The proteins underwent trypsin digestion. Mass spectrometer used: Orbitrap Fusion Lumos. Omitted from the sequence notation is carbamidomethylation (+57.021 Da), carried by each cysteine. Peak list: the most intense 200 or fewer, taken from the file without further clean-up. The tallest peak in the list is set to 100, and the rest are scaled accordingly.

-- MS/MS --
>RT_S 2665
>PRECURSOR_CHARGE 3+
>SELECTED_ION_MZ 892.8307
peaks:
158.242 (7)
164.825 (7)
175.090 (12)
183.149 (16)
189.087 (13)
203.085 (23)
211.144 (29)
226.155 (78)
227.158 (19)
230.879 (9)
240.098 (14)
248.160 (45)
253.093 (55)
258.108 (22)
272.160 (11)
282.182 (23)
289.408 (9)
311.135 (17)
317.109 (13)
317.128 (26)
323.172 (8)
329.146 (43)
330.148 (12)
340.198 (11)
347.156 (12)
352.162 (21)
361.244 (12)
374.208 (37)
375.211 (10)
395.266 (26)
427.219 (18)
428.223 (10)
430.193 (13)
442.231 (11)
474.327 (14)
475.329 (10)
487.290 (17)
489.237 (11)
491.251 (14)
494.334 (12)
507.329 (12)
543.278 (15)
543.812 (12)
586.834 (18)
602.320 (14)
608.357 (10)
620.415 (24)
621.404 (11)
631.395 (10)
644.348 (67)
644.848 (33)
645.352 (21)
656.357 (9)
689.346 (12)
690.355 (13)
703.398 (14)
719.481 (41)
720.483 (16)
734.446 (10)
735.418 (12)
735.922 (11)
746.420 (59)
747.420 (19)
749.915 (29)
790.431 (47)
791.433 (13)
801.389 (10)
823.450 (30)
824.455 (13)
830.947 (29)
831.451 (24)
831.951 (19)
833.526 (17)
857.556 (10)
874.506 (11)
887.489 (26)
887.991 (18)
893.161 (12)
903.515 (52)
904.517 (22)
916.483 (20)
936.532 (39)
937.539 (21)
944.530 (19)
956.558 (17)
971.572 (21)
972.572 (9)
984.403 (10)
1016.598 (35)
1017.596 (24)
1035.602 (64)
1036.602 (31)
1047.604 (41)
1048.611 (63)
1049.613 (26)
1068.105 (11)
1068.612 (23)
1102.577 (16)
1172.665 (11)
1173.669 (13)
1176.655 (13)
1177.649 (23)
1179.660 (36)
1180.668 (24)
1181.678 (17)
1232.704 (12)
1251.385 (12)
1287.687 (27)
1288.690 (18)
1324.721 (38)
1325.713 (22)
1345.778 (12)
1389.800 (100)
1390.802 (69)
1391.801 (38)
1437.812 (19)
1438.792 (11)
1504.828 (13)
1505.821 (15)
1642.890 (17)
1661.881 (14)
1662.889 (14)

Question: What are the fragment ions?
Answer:
175.09 → a(2)
203.09 → b(2)
248.16 → y(2)
282.18 → int PLA
317.11 → int SND
317.13 → b(3)
340.20 → int NPK
352.16 → int VHD
361.24 → y(3)
374.21 → int PLY
375.21 → int PLY 13C
395.27 → int PLAI
430.19 → int ISND
474.33 → y(4)
475.33 → y(4) 13C
487.29 → int PLYI
489.24 → int DPLY
494.33 → int PLAIV
507.33 → int PKPLA
586.83 → b(11)++
620.42 → int PKPLAI
631.40 → int PLAIVH
644.35 → b(12)++
644.85 → b(12)++ 13C
645.35 → b(12)++ 13C2
703.40 → y(6)
790.43 → y(7)
791.43 → y(7) 13C
823.45 → b(8)
824.46 → b(8) 13C
830.95 → b(15)++
831.45 → b(15)++ 13C
831.95 → b(15)++ 13C2
887.49 → b(16)++
887.99 → b(16)++ 13C
903.52 → y(8)
904.52 → y(8) 13C
936.53 → b(9)
937.54 → b(9) 13C
1016.60 → y(9)
1017.60 → y(9) 13C
1035.60 → b(10)
1036.60 → b(10) 13C
1068.11 → y(19)++
1068.61 → y(19)++ 13C
1172.67 → b(11)
1173.67 → b(11) 13C
1179.66 → y(10)
1180.67 → y(10) 13C
1181.68 → y(10) 13C2
1287.69 → b(12)
1288.69 → b(12) 13C
1389.80 → y(12)
1390.80 → y(12) 13C
1391.80 → y(12) 13C2
1504.83 → y(13)
1505.82 → y(13) 13C
1642.89 → b(15)-H2O

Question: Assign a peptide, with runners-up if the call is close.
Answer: MANPKPLAIVHDPLYIISNDLLTK, very strong, 99%

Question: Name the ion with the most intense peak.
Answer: m/z 1389.800: y(12), the last 12 residues (PLYIISNDLLTK), charge 1+.